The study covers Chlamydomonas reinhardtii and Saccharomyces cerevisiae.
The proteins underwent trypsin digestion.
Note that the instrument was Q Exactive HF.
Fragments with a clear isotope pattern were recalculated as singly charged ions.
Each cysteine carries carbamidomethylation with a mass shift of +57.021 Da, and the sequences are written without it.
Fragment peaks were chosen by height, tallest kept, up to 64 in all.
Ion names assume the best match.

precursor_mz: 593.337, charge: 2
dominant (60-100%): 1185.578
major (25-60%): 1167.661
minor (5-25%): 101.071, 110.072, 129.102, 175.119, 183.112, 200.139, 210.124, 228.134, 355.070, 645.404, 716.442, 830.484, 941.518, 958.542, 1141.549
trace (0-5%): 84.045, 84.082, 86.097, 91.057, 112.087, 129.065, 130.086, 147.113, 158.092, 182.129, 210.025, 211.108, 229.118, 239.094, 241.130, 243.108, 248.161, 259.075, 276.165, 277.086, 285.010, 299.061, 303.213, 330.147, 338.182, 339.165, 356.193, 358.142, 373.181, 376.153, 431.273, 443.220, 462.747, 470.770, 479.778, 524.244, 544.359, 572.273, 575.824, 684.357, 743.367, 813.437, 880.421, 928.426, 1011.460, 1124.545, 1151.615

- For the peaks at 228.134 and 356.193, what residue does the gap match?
  Gap: 128.059 | Match: glutamine (Q) | Residue mass: 128.059

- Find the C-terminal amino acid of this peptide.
  R = arginine.

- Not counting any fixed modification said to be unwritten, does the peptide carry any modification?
  The answer is no.

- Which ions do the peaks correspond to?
  Q-NH3 immonium	84.045
K-NH3 immonium	84.082
L/I immonium	86.097
a1	101.071
R-NH3 immonium	112.087
y1-NH3	158.092
y1	175.119
a2	200.139
b2-H2O	210.124
b2-NH3	211.108
b2	228.134
y2	303.213
b3-H2O	338.182
b3-NH3	339.165
b3	356.193
y3	431.273
y8-H2O++	470.770
y8++	479.778
b5-NH3	524.244
y4	544.359
y5	645.404
y6	716.442
y7	830.484
y8-NH3	941.518
y8	958.542

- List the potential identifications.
  QVQNATLQKR
ID confidence: near certain, 99%
Competing matches: none close

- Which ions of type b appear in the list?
  b2 and b3.

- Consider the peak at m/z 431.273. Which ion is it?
  m/z 431.273, ion y3, the last 3 residues (QKR), charge 1+.